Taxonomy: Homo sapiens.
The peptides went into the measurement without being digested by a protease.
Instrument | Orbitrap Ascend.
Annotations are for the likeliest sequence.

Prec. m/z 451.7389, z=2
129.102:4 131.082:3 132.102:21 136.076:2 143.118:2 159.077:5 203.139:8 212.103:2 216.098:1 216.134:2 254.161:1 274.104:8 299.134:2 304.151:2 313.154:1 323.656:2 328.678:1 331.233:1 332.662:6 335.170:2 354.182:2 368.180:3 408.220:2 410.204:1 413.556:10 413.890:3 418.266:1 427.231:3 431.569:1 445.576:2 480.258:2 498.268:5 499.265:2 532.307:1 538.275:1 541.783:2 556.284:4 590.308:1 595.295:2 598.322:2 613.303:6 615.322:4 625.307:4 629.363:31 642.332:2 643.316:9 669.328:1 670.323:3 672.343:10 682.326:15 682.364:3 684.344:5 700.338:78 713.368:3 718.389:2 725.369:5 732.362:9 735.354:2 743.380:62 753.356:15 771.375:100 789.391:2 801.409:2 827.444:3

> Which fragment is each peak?
y1 132.10, y2 203.14, y8 718.39, y9++ 408.22, b5 499.27, b6 556.28, b7 643.32, b8 700.34, b9 771.38, b6-H2O 538.28, b7-H2O 625.31, b7-H2O++ 313.15, b8-H2O 682.33, a7 615.32, a8 672.34, a9 743.38, int(GT-CO) 131.08, int(GT) 159.08, int(GTG) 216.10, int(PR) 254.16

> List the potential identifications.
  SPRGTGSGAL - 0.99

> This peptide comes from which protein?
Neugrin (NGRN, Q9NPE2), residues 243 to 252.

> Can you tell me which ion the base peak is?
What appears at m/z 771.375 is b9, namely the first 9 residues (SPRGTGSGA), charge 1+.